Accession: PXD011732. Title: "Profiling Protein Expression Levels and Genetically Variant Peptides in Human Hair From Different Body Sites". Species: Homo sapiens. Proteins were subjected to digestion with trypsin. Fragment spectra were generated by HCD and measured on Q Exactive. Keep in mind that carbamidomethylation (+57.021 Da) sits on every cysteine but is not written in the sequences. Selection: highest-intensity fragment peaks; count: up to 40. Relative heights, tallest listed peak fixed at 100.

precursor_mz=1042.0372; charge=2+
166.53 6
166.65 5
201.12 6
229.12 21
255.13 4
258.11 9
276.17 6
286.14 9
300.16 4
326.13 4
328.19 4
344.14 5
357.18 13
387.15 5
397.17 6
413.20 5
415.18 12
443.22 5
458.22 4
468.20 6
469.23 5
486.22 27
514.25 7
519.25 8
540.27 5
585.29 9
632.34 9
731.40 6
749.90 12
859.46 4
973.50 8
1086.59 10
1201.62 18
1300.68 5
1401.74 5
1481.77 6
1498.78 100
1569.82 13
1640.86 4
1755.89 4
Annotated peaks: 201.12 a2, 229.12 b2, 258.11 internal-DAA, 276.17 y2, 286.14 internal-VDA, 326.13 internal-EVD-H2O, 328.19 b3, 344.14 internal-EVD, 357.18 internal-LNE, 413.20 internal-PTVD, 415.18 internal-EVDA, 443.22 b4, 458.22 internal-LNET, 514.25 b5, 519.25 y4, 585.29 b6, 632.34 y5, 731.40 y6, 749.90 y13++, 859.46 y7, 973.50 y8, 1086.59 y9, 1201.62 y10, 1300.68 y11, 1401.74 y12, 1481.77 y13-NH3, 1498.78 y13, 1569.82 y14, 1640.86 y15, 1755.89 y16
Candidates:
* VEVDAAPTVDLNQVLNETR [0.99]
Formula: C88H147N25O33
Error: +0.3 ppm
Intensity explained: 82%
Bonds covered: 15 of 18
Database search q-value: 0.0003
From protein: Keratin, type I cuticular Ha3-I (KRT33A, O76009)
Protein positions: 211-229
Taxon: Homo sapiens
Observed mass: 2082.060 Da
Termini: one end was not made by the enzyme